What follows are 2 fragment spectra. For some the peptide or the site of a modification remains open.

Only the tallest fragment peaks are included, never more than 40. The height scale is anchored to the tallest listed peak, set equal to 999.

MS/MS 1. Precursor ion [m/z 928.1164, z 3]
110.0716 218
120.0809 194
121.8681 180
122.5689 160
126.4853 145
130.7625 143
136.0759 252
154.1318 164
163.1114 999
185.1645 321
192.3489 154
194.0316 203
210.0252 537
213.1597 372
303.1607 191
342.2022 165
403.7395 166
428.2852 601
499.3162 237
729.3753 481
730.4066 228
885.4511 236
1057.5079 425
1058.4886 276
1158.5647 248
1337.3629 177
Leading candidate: IVEFLQSFDEITAMTGDGVN(deam)DAPALK
Confidence: fairly confident, 85%
Close rivals: none found
PTMs: deamidation on N20
Share of listed intensity explained: 47%
Protein's organism: Homo sapiens
Peak annotations: y4 = 428.2852; y5 = 499.3162; y7 = 729.3753; y9 = 885.4511; y11 = 1057.5079; y12 = 1158.5647; b2 = 213.1597; b3 = 342.2022; b6 = 730.4066; a2 = 185.1645; immonium F = 120.0809

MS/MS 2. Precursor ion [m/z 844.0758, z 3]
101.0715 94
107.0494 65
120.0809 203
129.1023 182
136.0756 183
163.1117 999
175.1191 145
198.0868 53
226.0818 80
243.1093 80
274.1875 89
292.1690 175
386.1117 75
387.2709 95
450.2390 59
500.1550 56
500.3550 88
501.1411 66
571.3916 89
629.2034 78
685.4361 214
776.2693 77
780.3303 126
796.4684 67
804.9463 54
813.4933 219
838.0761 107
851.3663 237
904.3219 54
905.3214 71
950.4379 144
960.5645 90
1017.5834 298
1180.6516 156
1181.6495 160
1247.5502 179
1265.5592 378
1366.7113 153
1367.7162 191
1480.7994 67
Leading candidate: QNC(cam)DQFEKLGEYGFQNALIVR picked at isotope +1
Confidence: leaning, 80%
Close rivals: none found
Peak annotations: y1 = 175.1191; y2 = 274.1875; y3 = 387.2709; y4 = 500.3550; y5 = 571.3916; y6 = 685.4361; y7 = 813.4933; y8 = 960.5645; y9 = 1017.5834; y10 = 1180.6516; y12 = 1366.7113; b2 = 243.1093; y7-NH3 = 796.4684; b2-NH3 = 226.0818; b3-NH3 = 386.1117; b4-H2O = 500.1550; b4-NH3 = 501.1411; b5-NH3 = 629.2034; b6-NH3 = 776.2693; b7-H2O = 904.3219; a1 = 101.0715; prec-NH3+++ = 838.0761; immonium F = 120.0809; immonium Y = 136.0756; b7-H2O isotope = 905.3214; y10 isotope = 1181.6495; y12 isotope = 1367.7162

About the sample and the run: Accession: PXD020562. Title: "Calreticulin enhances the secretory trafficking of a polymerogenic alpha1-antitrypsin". Sampled organism(s): Homo sapiens. Experimental condition: strain: Huh7.5; material: hepatoma cells; treatment: transfected with eYFP-ATZ; extract: GFP-Trap pull-down of eYFP-ATZ. Enzyme used for proteolysis: trypsin. The data were collected using HCD fragmentation.